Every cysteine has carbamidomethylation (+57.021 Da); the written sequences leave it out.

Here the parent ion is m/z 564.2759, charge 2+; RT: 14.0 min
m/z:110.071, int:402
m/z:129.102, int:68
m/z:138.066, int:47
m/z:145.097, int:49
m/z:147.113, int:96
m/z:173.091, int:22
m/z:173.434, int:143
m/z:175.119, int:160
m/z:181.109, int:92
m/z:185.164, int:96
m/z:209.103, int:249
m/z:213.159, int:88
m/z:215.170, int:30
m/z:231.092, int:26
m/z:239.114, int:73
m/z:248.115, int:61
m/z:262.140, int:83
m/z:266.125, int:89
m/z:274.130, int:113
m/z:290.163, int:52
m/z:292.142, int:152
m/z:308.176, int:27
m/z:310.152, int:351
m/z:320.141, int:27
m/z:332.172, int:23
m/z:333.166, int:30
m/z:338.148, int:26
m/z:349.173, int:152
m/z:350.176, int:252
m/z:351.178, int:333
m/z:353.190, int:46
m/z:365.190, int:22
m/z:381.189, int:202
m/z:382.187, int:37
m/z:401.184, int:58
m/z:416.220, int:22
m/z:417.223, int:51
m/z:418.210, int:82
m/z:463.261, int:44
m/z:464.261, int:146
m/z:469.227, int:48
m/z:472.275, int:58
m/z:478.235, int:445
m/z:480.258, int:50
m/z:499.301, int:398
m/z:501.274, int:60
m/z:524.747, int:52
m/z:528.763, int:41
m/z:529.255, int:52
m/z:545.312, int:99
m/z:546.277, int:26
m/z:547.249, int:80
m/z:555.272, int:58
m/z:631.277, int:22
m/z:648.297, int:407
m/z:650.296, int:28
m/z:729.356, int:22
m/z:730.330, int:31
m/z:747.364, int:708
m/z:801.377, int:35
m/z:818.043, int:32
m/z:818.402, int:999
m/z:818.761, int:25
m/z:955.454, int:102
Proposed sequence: ATHAVTENER
Confidence in the match: 0.99
Modified residues: none; Elemental formula: C45H74N16O18; Measured neutral mass: 1126.537 Da; Order not fixed by the main ion series: N8-E9
Fragment matches:
m/z:110.071, int:402, label:imm(H)
m/z:129.102, int:68, label:?
m/z:138.066, int:47, label:?
m/z:145.097, int:49, label:a2
m/z:147.113, int:96, label:?
m/z:173.091, int:22, label:b2
m/z:173.434, int:143, label:?
m/z:175.119, int:160, label:y1
m/z:181.109, int:92, label:int HA-CO
m/z:185.164, int:96, label:?
m/z:209.103, int:249, label:int HA
m/z:213.159, int:88, label:?
m/z:215.170, int:30, label:?
m/z:231.092, int:26, label:?
m/z:239.114, int:73, label:int TH
m/z:248.115, int:61, label:?
m/z:262.140, int:83, label:?
m/z:266.125, int:89, label:?
m/z:274.130, int:113, label:?
m/z:290.163, int:52, label:?
m/z:292.142, int:152, label:b3-H2O
m/z:308.176, int:27, label:?
m/z:310.152, int:351, label:b3
m/z:320.141, int:27, label:?
m/z:332.172, int:23, label:?
m/z:333.166, int:30, label:?
m/z:338.148, int:26, label:?
m/z:349.173, int:152, label:?
m/z:350.176, int:252, label:?
m/z:351.178, int:333, label:?
m/z:353.190, int:46, label:?
m/z:365.190, int:22, label:?
m/z:381.189, int:202, label:b4
m/z:382.187, int:37, label:?
m/z:401.184, int:58, label:y3-NH3
m/z:416.220, int:22, label:?
m/z:417.223, int:51, label:?
m/z:418.210, int:82, label:y3
m/z:463.261, int:44, label:?
m/z:464.261, int:146, label:?
m/z:469.227, int:48, label:y8-H2O 2+
m/z:472.275, int:58, label:?
m/z:478.235, int:445, label:y8 2+
m/z:480.258, int:50, label:b5
m/z:499.301, int:398, label:?
m/z:501.274, int:60, label:?
m/z:524.747, int:52, label:?
m/z:528.763, int:41, label:y9 2+
m/z:529.255, int:52, label:?
m/z:545.312, int:99, label:?
m/z:546.277, int:26, label:?
m/z:547.249, int:80, label:y4
m/z:555.272, int:58, label:precursor-H2O 2+
m/z:631.277, int:22, label:y5-NH3
m/z:648.297, int:407, label:y5
m/z:650.296, int:28, label:?
m/z:729.356, int:22, label:y6-H2O
m/z:730.330, int:31, label:y6-NH3
m/z:747.364, int:708, label:y6
m/z:801.377, int:35, label:y7-NH3
m/z:818.043, int:32, label:?
m/z:818.402, int:999, label:y7
m/z:818.761, int:25, label:?
m/z:955.454, int:102, label:y8

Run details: Source organism: Fusobacterium nucleatum subsp. nucleatum ATCC 23726. Sample conditions: strain: ATCC 23726. The proteins were cleaved with trypsin. Instrument: Orbitrap Fusion, HCD.